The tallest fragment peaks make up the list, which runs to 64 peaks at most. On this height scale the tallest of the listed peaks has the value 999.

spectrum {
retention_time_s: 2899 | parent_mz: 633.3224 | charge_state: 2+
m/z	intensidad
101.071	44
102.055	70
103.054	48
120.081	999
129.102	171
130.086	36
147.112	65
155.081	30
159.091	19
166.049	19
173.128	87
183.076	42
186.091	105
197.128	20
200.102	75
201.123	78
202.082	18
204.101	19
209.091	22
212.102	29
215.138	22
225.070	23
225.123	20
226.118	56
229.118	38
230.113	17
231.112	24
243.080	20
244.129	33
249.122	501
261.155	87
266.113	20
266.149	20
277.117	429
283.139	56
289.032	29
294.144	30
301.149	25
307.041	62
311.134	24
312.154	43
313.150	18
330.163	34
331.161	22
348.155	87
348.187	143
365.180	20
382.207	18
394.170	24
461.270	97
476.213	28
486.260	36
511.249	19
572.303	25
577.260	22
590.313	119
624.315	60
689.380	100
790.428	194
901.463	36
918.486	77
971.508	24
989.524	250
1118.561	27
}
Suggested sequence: FEAQTVELSNK
Confidence: almost certain, 99%
Runners-up: none in contention
Mods: none
Matched intensity: 85%
Bond coverage: 10 of 10
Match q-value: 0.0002
Measured neutral mass: 1264.630 Da
Stretches of unproven order: none
Matched peaks: 101.07: Imm-Q; 102.06: Imm-E; 120.08: Imm-F; 129.10: y1-18; 130.09: y1-17; 147.11: y1; 173.13: internal TV-28; 200.10: internal AQ; 201.12: internal TV; 202.08: internal SN; 212.10: internal QT-18; 229.12: internal VE; 230.11: internal QT; 244.13: y2-17; 249.12: a2; 261.16: y2; 277.12: b2; 283.14: internal AQT-18; 301.15: internal AQT; 312.15: internal TVE-18; 330.16: internal TVE; 331.16: y3-17; 348.16: b3; 348.19: y3; 461.27: y4; 476.21: b4; 486.26: y9-18(2+); 572.30: y5-18; 577.26: b5; 590.31: y5; 624.32: precursor-18(2+); 689.38: y6; 790.43: y7; 901.46: y8-17; 918.49: y8; 971.51: y9-18; 989.52: y9; 1118.56: y10

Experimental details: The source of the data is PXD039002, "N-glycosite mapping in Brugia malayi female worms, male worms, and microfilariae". Source species: Brugia malayi. Recorded for this sample: material: whole worms; time: adult female; treatment: PNGase F deglycosylation in 18O water; extract: total tryptic peptides (no enrichment). The peptides come from proteins digested with trypsin. Spectra were acquired by HCD fragmentation; the instrument was Q Exactive.